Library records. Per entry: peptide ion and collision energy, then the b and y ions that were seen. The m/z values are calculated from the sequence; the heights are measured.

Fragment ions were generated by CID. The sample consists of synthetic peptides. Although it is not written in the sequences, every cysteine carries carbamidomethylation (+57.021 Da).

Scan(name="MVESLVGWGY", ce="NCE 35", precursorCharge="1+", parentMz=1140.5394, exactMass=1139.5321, mz=np.array([360.159, 425.182, 447.191, 482.203, 560.275, 581.272, 659.343, 694.356, 716.365, 781.388, 902.444, 910.430, 959.466, 1009.499]), intensity=np.array([2, 3, 2, 1, 10, 14, 29, 4, 21, 8, 100, 5, 70, 1]), ion=["b3+", "y3+", "b4+", "y4+", "b5+", "y5+", "b6+", "y6+", "b7+", "y7+", "b8+", "y8+", "b9+", "y9+"])

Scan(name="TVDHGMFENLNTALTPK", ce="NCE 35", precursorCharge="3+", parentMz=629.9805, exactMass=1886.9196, mz=np.array([173.110, 201.123, 227.108, 244.166, 265.171, 315.695, 345.213, 372.716, 394.673, 429.258, 453.209, 458.297, 459.195, 486.280, 510.231, 516.216, 529.334, 572.758, 624.335, 630.382, 641.271, 680.304, 715.822, 718.366, 744.425, 772.364, 786.896, 788.340, 822.888, 844.409, 857.509, 871.414, 917.382, 971.552, 1031.425, 1100.595, 1144.509, 1258.552, 1430.637]), intensity=np.array([1, 3, 1, 25, 1, 1, 52, 4, 1, 4, 2, 17, 10, 3, 1, 17, 20, 100, 12, 1, 7, 21, 25, 1, 75, 71, 3, 11, 46, 22, 8, 6, 15, 7, 22, 1, 7, 2, 1]), ion=["y3++", "b2+", "b4++", "y2+", "y5++", "y6++", "y3+", "y7++", "b7++", "y8++", "b4+", "y4+", "b8++", "y9++", "b5+", "b9++", "y5+", "b10++", "y11++", "y6+", "b6+", "b12++", "b13++", "y13++", "y7+", "b14++", "y14++", "b7+", "b15++", "y15++", "y8+", "b16++", "b8+", "y9+", "b9+", "y10+", "b10+", "b11+", "b13+"])

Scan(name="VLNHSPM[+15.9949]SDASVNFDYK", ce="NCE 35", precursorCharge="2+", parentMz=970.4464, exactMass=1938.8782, mz=np.array([310.176, 327.203, 425.203, 441.711, 464.262, 472.230, 499.224, 551.294, 572.271, 573.259, 578.259, 646.777, 648.346, 686.314, 695.303, 738.819, 758.348, 785.383, 795.382, 807.349, 815.862, 864.370, 872.415, 882.414, 897.394, 920.912, 943.452, 997.441, 1058.479, 1068.478, 1145.511, 1155.510, 1254.578, 1292.546, 1368.621, 1389.599, 1476.631, 1515.690, 1613.690, 1630.717, 1727.733, 1793.780]), intensity=np.array([31, 1, 6, 1, 14, 1, 1, 58, 12, 5, 1, 1, 2, 43, 4, 4, 7, 15, 8, 45, 6, 41, 22, 7, 6, 15, 58, 33, 9, 16, 10, 8, 25, 3, 12, 100, 42, 11, 15, 54, 1, 4]), ion=["y2+", "b3+", "y3+", "b8++", "b4+", "y8++", "b9++", "b5+", "y4+", "y10++", "b11++", "y11++", "b6+", "y5+", "y12++", "y13++", "b14++", "y6+", "b7+", "y14++", "b15++", "y15++", "y7+", "b8+", "b16++", "y16++", "y8+", "b9+", "y9+", "b10+", "y10+", "b11+", "b12+", "y11+", "b13+", "y12+", "y13+", "b14+", "y14+", "b15+", "y15+", "b16+"])

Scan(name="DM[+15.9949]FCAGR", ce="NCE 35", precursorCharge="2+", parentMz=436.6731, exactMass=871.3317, mz=np.array([175.119, 232.108, 232.140, 263.070, 303.178, 305.642, 379.160, 410.138, 463.208, 570.169, 610.277, 641.206, 698.227, 757.312]), intensity=np.array([5, 31, 31, 37, 25, 2, 11, 17, 44, 9, 100, 12, 3, 1]), ion=["y1+", "y4++", "y2+", "b2+", "y3+", "y5++", "y6++", "b3+", "y4+", "b4+", "y5+", "b5+", "b6+", "y6+"])

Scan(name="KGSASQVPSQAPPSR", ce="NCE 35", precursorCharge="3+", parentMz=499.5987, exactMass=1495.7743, mz=np.array([175.119, 180.106, 186.124, 216.116, 228.632, 262.151, 264.150, 273.156, 280.145, 328.180, 329.680, 344.193, 359.204, 378.206, 420.222, 421.722, 431.225, 456.257, 469.756, 485.751, 521.270, 527.294, 533.786, 559.283, 569.796, 577.302, 612.820, 655.352, 656.336, 658.352, 661.839, 684.847, 742.384, 755.405, 839.437, 842.437, 938.505, 970.495, 1041.532]), intensity=np.array([1, 1, 1, 1, 19, 1, 4, 1, 1, 4, 6, 1, 8, 5, 86, 9, 3, 81, 6, 36, 100, 32, 1, 14, 1, 1, 2, 9, 3, 65, 1, 2, 4, 1, 8, 5, 1, 2, 6]), ion=["y1+", "y3++", "b2+", "b5++", "y4++", "y2+", "y5++", "b3+", "b6++", "y6++", "b7++", "b4+", "y3+", "b8++", "y8++", "b9++", "b5+", "y4+", "y9++", "b10++", "b11++", "y5+", "y10++", "b6+", "b12++", "y11++", "y12++", "y6+", "y13++", "b7+", "b14++", "y14++", "y7+", "b8+", "y8+", "b9+", "y9+", "b10+", "b11+"])

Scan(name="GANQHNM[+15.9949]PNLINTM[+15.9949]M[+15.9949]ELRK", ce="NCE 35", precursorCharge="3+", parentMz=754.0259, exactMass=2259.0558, mz=np.array([243.109, 254.617, 273.174, 303.214, 311.638, 346.692, 371.167, 385.156, 416.298, 420.209, 433.682, 470.733, 490.704, 508.226, 527.755, 545.341, 547.246, 584.297, 603.788, 622.269, 660.809, 692.376, 697.860, 711.333, 746.387, 769.305, 784.851, 819.904, 839.411, 866.357, 876.926, 922.890, 940.459, 980.400, 1054.502, 1066.506, 1093.484, 1102.024, 1167.586, 1206.568, 1280.670, 1320.611, 1394.713, 1491.766, 1844.772]), intensity=np.array([2, 1, 1, 5, 2, 1, 4, 2, 5, 4, 3, 3, 7, 16, 8, 7, 26, 8, 10, 10, 8, 11, 8, 100, 26, 13, 2, 14, 5, 4, 18, 4, 8, 15, 22, 33, 9, 2, 7, 8, 2, 2, 1, 1, 1]), ion=["b3+", "b5++", "y4++", "y2+", "b6++", "y5++", "b4+", "b7++", "y3+", "y6++", "b8++", "y7++", "b9++", "b5+", "y8++", "y4+", "b10++", "y9++", "b11++", "b6+", "b12++", "y5+", "y11++", "b13++", "y12++", "b7+", "b14++", "y13++", "y6+", "b8+", "y14++", "b16++", "y7+", "b9+", "y8+", "y17++", "b10+", "y18++", "y9+", "b11+", "y10+", "b12+", "y11+", "y12+", "b16+"])

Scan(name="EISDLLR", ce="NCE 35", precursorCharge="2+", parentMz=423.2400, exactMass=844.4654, mz=np.array([175.119, 243.134, 288.203, 302.177, 330.166, 358.719, 401.287, 445.193, 516.314, 558.277, 603.346, 671.361]), intensity=np.array([88, 15, 100, 42, 1, 1, 49, 1, 27, 1, 68, 1]), ion=["y1+", "b2+", "y2+", "y5++", "b3+", "y6++", "y3+", "b4+", "y4+", "b5+", "y5+", "b6+"])

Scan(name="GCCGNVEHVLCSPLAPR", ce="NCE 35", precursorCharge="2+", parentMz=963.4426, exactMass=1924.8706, mz=np.array([272.172, 343.209, 378.090, 435.112, 456.293, 457.250, 457.666, 507.200, 549.154, 553.346, 575.313, 639.835, 640.378, 648.223, 687.273, 689.369, 746.390, 774.901, 777.265, 792.342, 800.408, 854.917, 876.387, 913.492, 914.324, 1012.561, 1013.393, 1126.477, 1149.620, 1278.662, 1286.507, 1373.540, 1377.731, 1470.592, 1491.774, 1548.795, 1583.676, 1654.714, 1708.826, 1751.766]), intensity=np.array([3, 5, 1, 1, 2, 1, 1, 1, 1, 30, 3, 2, 34, 6, 2, 1, 5, 6, 4, 1, 50, 25, 2, 100, 81, 43, 82, 29, 67, 53, 17, 12, 10, 1, 2, 3, 7, 19, 1, 1]), ion=["y2+", "y3+", "b3+", "b4+", "y4+", "y8++", "b8++", "b9++", "b5+", "y5+", "y10++", "y11++", "y6+", "b6+", "b12++", "y12++", "y13++", "y14++", "b7+", "b14++", "y7+", "y15++", "b16++", "y8+", "b8+", "y9+", "b9+", "b10+", "y10+", "y11+", "b11+", "b12+", "y12+", "b13+", "y13+", "y14+", "b14+", "b15+", "y15+", "b16+"])

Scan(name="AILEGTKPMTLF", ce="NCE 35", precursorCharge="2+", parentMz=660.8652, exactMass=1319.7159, mz=np.array([185.128, 279.170, 298.213, 357.213, 380.218, 419.231, 427.255, 471.260, 484.277, 511.258, 512.263, 521.784, 568.805, 578.326, 585.324, 608.311, 625.347, 713.419, 736.406, 810.472, 837.454, 894.475, 941.512, 1023.518, 1042.560, 1136.602, 1155.644]), intensity=np.array([1, 15, 15, 1, 3, 1, 20, 1, 6, 3, 15, 23, 100, 52, 35, 66, 6, 42, 24, 1, 16, 56, 10, 29, 42, 14, 22]), ion=["b2+", "y2+", "b3+", "b7++", "y3+", "y7++", "b4+", "b9++", "b5+", "y4+", "y9++", "b10++", "y10++", "b11++", "b6+", "y5+", "y11++", "b7+", "y6+", "b8+", "y7+", "y8+", "b9+", "y9+", "b10+", "y10+", "b11+"])

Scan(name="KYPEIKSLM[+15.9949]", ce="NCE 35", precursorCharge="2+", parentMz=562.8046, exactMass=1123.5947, mz=np.array([166.053, 279.137, 292.166, 304.178, 316.176, 366.169, 368.699, 380.224, 389.218, 417.225, 423.740, 480.282, 494.264, 498.757, 518.261, 607.348, 631.345, 736.391, 759.440, 833.444, 846.472, 959.556, 996.507]), intensity=np.array([3, 3, 20, 1, 1, 2, 1, 1, 1, 18, 1, 2, 4, 41, 2, 7, 2, 3, 3, 100, 1, 4, 19]), ion=["y1+", "y2+", "b2+", "y5++", "b5++", "y3+", "y6++", "b6++", "b3+", "y7++", "b7++", "b8++", "y4+", "y8++", "b4+", "y5+", "b5+", "y6+", "b6+", "y7+", "b7+", "b8+", "y8+"])

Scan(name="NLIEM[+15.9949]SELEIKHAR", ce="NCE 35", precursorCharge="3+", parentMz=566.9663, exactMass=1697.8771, mz=np.array([175.119, 192.111, 228.134, 246.156, 256.159, 312.701, 341.218, 377.222, 383.215, 470.261, 498.285, 511.310, 541.801, 615.319, 617.296, 624.394, 679.840, 704.328, 727.371, 736.382, 753.437, 792.924, 833.371, 866.521, 946.455, 995.563, 1075.498, 1082.595, 1188.582, 1316.677]), intensity=np.array([2, 1, 8, 10, 1, 1, 9, 1, 2, 3, 2, 5, 3, 6, 1, 1, 52, 3, 3, 100, 1, 2, 1, 1, 1, 1, 1, 1, 1, 1]), ion=["y1+", "y3++", "b2+", "y2+", "y4++", "y5++", "b3+", "y6++", "y3+", "b4+", "y8++", "y4+", "y9++", "y10++", "b5+", "y5+", "y11++", "b6+", "b12++", "y12++", "y6+", "y13++", "b7+", "y7+", "b8+", "y8+", "b9+", "y9+", "b10+", "b11+"])